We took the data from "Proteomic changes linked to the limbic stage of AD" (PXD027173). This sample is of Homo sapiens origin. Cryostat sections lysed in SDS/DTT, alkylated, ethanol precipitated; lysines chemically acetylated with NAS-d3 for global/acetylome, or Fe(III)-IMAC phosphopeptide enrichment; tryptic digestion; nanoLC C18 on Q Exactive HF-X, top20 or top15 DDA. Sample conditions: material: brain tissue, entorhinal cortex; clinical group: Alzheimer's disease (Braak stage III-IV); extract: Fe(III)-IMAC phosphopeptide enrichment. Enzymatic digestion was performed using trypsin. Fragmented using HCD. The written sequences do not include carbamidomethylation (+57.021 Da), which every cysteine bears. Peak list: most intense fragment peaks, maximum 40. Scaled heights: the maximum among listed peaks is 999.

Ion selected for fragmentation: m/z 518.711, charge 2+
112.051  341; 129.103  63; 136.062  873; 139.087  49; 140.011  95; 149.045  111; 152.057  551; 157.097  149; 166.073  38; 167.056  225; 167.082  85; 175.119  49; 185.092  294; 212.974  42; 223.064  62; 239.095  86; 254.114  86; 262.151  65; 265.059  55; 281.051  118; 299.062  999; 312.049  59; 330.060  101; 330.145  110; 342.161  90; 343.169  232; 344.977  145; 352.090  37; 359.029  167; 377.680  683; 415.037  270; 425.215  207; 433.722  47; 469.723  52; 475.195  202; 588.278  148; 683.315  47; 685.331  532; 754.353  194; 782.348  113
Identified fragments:
y_1	175.119
y_2	262.151
y_3	425.215
y_4	588.278
y_5	685.331
y_5++	343.169
y_7++	475.195
b_2	185.092
b_3	352.090
y_6-H3PO4	754.353
y_6-H3PO4++	377.680
b_2-H2O	167.082
b_3-H3PO4	254.114
a_2	157.097
precursor-H3PO4++	469.723
Assignment: SPS(ph)PYYSR (confident, 99%)
Mods: phosphorylation on S3 | Matched intensity: 38% | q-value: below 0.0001 | Observed mass: 1035.407 Da